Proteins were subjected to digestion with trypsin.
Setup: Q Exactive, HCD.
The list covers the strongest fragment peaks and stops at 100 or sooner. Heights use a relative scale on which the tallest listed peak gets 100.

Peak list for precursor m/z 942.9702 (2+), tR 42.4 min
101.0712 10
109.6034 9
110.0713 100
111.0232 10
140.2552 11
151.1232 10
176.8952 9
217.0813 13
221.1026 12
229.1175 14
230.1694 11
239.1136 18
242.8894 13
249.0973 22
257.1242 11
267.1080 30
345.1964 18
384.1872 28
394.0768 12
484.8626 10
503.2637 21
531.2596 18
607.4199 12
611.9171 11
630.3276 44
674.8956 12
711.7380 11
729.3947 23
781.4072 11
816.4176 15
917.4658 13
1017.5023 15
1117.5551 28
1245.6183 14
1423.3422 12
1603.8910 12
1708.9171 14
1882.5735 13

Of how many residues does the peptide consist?
It contains 15 residues.

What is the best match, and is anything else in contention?
[TMT6plex]-DGEVVSEATQQQHEV
Match confidence: 90%

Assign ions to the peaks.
{"110.0713": "imm(H)", "630.3276": "b4", "267.1080": "internal HE", "1117.5551": "b9", "384.1872": "y3", "729.3947": "b5", "249.0973": "internal HE-H2O", "503.2637": "a3", "345.1964": "b1", "239.1136": "internal HE-CO", "531.2596": "b3", "1245.6183": "b10", "229.1175": "y2-H2O", "217.0813": "internal SE", "257.1242": "internal QQ", "230.1694": "intact tag", "101.0712": "imm(Q)"}

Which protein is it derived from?
Desmin (DES, G1SEF9), residues 498 to 512.

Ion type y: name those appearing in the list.
y3.

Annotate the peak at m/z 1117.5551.
It is b9 at m/z 1117.5551: the first 9 residues (DGEVVSEAT), charge 1+.

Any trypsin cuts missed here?
None present.